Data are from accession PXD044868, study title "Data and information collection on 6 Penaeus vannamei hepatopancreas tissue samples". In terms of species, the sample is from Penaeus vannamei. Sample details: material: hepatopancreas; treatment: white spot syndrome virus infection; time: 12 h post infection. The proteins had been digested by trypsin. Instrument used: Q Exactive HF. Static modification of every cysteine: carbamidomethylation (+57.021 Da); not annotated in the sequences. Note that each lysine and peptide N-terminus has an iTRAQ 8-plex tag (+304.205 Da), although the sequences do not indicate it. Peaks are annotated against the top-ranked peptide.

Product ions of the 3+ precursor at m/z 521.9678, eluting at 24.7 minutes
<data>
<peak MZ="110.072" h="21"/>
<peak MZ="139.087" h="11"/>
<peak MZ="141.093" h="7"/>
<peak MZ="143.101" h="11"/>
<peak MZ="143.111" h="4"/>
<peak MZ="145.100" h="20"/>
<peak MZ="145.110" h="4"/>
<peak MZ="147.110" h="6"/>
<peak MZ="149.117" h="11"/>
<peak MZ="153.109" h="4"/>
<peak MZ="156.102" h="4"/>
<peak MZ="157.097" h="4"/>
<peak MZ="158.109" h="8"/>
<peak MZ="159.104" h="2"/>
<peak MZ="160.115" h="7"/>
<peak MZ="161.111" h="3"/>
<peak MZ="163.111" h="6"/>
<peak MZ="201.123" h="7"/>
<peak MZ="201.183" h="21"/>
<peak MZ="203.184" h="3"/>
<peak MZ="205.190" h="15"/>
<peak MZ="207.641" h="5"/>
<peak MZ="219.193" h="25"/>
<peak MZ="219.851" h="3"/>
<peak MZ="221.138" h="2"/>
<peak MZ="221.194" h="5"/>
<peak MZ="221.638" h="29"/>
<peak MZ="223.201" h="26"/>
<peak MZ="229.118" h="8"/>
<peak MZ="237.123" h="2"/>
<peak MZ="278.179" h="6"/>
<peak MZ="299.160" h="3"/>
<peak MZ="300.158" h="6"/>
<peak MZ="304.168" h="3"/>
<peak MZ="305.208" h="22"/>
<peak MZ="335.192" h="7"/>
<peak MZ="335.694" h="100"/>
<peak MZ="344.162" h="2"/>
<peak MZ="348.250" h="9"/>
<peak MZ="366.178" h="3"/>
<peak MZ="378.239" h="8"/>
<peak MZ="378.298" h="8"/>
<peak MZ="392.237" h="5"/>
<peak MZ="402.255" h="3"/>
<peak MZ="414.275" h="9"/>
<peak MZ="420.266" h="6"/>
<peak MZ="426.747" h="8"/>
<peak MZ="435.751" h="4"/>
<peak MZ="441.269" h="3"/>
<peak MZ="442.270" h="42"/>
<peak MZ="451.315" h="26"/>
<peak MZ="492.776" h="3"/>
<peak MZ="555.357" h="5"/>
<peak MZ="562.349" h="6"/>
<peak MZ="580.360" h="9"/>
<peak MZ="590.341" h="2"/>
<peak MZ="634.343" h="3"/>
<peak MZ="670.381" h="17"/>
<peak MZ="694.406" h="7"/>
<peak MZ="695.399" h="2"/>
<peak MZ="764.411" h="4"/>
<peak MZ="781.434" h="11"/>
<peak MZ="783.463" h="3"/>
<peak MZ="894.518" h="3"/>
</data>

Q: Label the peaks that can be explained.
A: 451.315 is y1 +K; 580.360 is y2 +E; 694.406 is y3 +N; 781.434 is y4 +S; 894.518 is y5 +I; 442.270 is b1 +H; 221.638 is b1++; 555.357 is b2 +I; 278.179 is b2++; 670.381 is b3 +D; 335.694 is b3++; 783.463 is b4 +I; 392.237 is b4++; 435.751 is b5++ +S; 492.776 is b6++ +N; 562.349 is y2-H2O; 764.411 is y4-NH3; 426.747 is b5-H2O++; 414.275 is a1; 201.123 is internal IS; 229.118 is internal ID; 110.072 is imm. H

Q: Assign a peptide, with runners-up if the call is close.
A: HIDISNEK, almost certain

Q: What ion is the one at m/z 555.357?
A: m/z: 555.357 | Ion: b2 | Description: the first 2 residues (HI), charge 1+